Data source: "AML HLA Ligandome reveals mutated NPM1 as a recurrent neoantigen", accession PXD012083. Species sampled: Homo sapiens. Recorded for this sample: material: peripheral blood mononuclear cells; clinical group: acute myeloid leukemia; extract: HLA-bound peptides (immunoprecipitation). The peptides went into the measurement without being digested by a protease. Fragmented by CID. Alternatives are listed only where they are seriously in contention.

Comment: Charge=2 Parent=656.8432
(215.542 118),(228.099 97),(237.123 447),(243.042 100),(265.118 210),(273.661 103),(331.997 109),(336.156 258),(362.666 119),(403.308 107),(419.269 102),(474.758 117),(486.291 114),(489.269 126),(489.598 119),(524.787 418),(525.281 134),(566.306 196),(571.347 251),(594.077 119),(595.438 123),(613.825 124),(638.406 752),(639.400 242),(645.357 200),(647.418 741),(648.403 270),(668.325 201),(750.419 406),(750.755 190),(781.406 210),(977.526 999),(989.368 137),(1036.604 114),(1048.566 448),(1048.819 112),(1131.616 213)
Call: TYAPVISAEKAY - strong
Modifications: none; Intensity explained: 44%; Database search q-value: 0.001; Residues whose order the peaks leave open: T1-Y2, P4-V5, S7-A11
Peak annotations: 668.325 y6; 781.406 y7 +I; 977.526 y9 +PV; 489.269 y9^2; 1048.566 y10 +A; 524.787 y10^2; 265.118 b2 +TY; 336.156 b3 +A; 645.357 b6 +PVI; 1131.616 b11; 566.306 b11^2; 237.123 a2